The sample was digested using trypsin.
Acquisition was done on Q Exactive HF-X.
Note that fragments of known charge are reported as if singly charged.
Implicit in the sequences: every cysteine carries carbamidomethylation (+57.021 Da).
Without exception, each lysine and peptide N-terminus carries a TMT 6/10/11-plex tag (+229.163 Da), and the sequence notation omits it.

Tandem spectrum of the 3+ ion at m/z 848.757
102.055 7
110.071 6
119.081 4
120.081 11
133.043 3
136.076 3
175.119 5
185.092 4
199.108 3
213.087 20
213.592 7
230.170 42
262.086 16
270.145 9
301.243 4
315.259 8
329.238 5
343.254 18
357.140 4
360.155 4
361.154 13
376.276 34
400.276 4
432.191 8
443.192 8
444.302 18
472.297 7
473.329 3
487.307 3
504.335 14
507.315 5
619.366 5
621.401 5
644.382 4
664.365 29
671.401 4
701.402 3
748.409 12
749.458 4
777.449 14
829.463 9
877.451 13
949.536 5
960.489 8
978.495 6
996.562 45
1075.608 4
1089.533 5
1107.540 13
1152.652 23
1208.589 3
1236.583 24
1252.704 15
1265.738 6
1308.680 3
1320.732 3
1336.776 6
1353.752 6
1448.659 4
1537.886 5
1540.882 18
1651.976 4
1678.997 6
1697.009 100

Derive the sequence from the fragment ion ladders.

The precursor, m/z 848.757 with charge state 3+, has neutral mass 2543.249 Da.

y ladder (C-terminus first), start = water + proton (19.018):
y1 376.276: +357.258 = K(+229.16)
y2 504.335: +128.059 = Q
y3 664.365: +160.030 = C(+57.02)
y4 777.449: +113.084 = L/I
y6 949.536: +172.087 = maybe A + T; order not shown
y? 1308.680: +359.144 = an unassigned stretch
Difference between MH+ and the last y ion: 1235.58 = an unassigned stretch

b series (read from the N-terminus; start 1.007, a proton):
b1 343.254: +342.247 = L/I with the terminal +229.16
b2 472.297: +129.043 = E
b3 619.366: +147.069 = F
b4 748.409: +129.043 = E
b5 877.451: +129.042 = E
b6 978.495: +101.044 = T
b7 1107.540: +129.045 = E
b8 1236.583: +129.043 = E
b10 1448.659: +212.076 = maybe D + P; order not shown

Across the two ladders, b 1448.659 to the complement of y 949.536: 147.07 = F

Combined: LEFEETEE[gap 212.076]F[gap 172.087]LCQK. These steps give only the mass of each gap. L stands for leucine or isoleucine, which have the same mass.

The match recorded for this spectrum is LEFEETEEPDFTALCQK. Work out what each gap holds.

Gap 212.076 -> PD (212.080)
Gap 172.087 -> TA (172.085)
Calculated mass 2543.251 Da; observed 2543.249 Da.

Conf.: high
Peaks accounted for: 102.055 imm(E) | 120.081 imm(F) | 133.043 imm(C(cam)) | 230.170 whole tag | 315.259 a1 | 343.254 b1 | 360.155 internal PDF | 376.276 y1 | 444.302 a2 | 472.297 b2 | 487.307 y2-NH3 | 504.335 y2 | 619.366 b3 | 664.365 y3 | 748.409 b4 | 777.449 y4 | 877.451 b5 | 949.536 y6 | 960.489 b6-H2O | 978.495 b6 | 1089.533 b7-H2O | 1107.540 b7 | 1208.589 a8 | 1236.583 b8 | 1308.680 y9 | 1448.659 b10